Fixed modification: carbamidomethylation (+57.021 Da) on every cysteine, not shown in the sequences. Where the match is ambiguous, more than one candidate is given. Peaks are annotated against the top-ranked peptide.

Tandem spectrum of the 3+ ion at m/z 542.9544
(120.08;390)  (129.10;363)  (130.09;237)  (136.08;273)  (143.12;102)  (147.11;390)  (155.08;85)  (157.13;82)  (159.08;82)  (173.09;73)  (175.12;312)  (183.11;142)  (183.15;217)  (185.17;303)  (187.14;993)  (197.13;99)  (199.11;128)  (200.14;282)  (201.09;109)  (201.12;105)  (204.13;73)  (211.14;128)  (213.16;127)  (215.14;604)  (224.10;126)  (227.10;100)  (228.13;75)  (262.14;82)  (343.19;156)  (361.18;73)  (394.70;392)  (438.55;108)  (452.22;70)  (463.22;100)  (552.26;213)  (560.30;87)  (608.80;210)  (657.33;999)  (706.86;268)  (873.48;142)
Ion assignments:
173.09	AE-CO internal
175.12	y(1)
183.15	PL-CO internal
185.17	IV-CO internal
187.14	a(2)
197.13	b(2)-H2O
201.09	AE internal
211.14	PL internal
213.16	IV internal
215.14	b(2)
361.18	y(3)
394.70	y(7)++
438.55	y(12)+++
452.22	y(8)++
552.26	y(10)++
608.80	y(11)++
657.33	y(12)++
706.86	y(13)++
Suggested sequence: TIVPLAEDARAEGER
Conf.: 0.99
Modified residues: none | Mass error: +2.5 ppm | Matched intensity: 60% | Cleavages seen: 8 of 14 | Order taken from the database: T1-I2, A6-E7, A9-E12, G13-E14

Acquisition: Species listed for the study: Caenorhabditis elegans and Homo sapiens. Digestion enzyme: trypsin. Recorded with HCD fragmentation (instrument: Q Exactive HF).